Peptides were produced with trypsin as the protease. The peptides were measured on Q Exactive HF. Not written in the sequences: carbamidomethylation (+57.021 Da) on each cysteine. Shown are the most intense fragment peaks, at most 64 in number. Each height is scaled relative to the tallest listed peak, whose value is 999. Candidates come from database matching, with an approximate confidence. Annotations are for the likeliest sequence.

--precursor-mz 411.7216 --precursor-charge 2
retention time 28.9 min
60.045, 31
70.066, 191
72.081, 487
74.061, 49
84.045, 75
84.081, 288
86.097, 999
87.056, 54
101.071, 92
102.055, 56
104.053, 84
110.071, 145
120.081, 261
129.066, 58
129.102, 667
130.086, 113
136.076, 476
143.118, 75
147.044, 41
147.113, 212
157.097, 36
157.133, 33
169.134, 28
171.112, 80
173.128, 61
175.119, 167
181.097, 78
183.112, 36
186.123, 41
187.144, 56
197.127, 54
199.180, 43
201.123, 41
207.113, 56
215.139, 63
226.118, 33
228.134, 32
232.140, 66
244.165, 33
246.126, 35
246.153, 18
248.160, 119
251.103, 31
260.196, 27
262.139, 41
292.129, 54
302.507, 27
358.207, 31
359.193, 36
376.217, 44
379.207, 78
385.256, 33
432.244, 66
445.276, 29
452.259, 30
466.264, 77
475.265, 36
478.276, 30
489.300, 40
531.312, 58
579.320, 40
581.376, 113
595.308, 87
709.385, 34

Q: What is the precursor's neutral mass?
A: Using (m/z − 1.00728) × 2, the mass is 821.429 Da.

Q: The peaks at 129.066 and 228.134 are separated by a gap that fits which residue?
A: They sit 99.068 apart, and that matches valine (V) (residue mass 99.068).

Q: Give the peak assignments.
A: immonium V 72.081 | immonium T 74.061 | immonium E-18 84.045 | immonium K-17 84.081 | a2 101.071 | immonium E 102.055 | immonium F 120.081 | b2 129.066 | y1-18 129.102 | y1-17 130.086 | y1 147.113 | b3 228.134 | y2 248.160 | y4 466.264 | y5 595.308

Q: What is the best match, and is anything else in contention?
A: AGVEAFTK (0.98)

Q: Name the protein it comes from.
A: (3R)-3-hydroxyacyl-CoA dehydrogenase (A0A7M7QZZ2), residues 164 to 171.

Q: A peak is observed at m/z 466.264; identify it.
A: The ion observed at m/z 466.264 is y4. It represents the last 4 residues (AFTK), charge 1+.